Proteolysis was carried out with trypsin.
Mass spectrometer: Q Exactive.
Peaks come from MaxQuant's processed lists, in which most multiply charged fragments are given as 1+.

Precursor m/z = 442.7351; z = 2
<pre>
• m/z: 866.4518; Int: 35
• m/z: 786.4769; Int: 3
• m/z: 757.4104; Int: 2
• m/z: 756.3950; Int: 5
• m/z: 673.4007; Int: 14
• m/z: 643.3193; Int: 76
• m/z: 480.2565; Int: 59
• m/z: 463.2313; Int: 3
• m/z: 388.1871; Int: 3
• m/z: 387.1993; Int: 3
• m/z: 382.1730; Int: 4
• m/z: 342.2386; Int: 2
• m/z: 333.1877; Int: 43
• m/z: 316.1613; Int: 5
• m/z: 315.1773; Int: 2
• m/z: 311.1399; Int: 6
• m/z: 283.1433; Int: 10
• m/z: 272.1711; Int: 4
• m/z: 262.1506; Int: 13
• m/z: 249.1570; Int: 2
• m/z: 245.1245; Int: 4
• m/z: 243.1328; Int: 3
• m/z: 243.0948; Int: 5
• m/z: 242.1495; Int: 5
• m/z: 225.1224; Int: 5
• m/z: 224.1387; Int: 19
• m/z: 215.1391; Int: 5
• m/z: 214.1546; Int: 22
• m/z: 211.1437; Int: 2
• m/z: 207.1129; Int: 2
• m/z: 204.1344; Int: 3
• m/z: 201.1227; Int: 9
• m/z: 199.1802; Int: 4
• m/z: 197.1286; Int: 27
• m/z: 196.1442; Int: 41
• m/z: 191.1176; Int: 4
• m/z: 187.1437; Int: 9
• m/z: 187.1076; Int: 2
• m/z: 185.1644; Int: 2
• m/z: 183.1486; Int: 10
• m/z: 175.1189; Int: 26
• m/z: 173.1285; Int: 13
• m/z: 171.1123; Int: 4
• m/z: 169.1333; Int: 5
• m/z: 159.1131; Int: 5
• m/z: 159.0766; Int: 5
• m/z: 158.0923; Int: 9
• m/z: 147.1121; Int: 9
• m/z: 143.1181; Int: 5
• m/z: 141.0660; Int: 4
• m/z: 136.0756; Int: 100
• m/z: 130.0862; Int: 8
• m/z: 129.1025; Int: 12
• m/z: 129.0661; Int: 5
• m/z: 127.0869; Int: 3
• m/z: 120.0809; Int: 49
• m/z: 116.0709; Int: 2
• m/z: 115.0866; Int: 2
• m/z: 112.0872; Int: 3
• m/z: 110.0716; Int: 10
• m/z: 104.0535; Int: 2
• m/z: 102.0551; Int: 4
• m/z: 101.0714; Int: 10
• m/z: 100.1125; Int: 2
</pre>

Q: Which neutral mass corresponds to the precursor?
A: 883.456 Da [(m/z − 1.00728) × 2].

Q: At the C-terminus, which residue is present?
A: Arginine, written R.

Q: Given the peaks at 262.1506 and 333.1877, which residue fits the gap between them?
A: A residue mass of 71.0371, that of alanine (A), matches the observed gap of 71.0371.

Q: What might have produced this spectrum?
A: {"QLYFASR": "confident"}

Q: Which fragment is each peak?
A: 136.0756 is imm Y; 643.3193 is y5; 480.2565 is y4; 120.0809 is imm F; 333.1877 is y3; 175.1189 is y1; 214.1546 is a2; 224.1387 is b2-H2O; 262.1506 is y2; 101.0714 is a1; 283.1433 is internal YF-CO; 158.0923 is y1-NH3; 311.1399 is internal YF; 316.1613 is y3-NH3; 159.0766 is internal AS; 225.1224 is b2-NH3; 242.1495 is b2; 245.1245 is y2-NH3; 141.0660 is internal AS-H2O; 382.1730 is internal YFA; 387.1993 is b3-H2O; 463.2313 is y4-NH3; 112.0872 is imm R-NH3; 388.1871 is b3-NH3; 315.1773 is y3-H2O

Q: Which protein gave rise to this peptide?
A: Annexin (anxa2a, Q804G9), residues 265 to 271.

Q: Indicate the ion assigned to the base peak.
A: You are looking at imm Y at m/z 136.0756, which corresponds to the immonium ion of tyrosine.

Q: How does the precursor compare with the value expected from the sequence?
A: The calculated value is m/z 442.7349, and the resulting error is +0.5 ppm.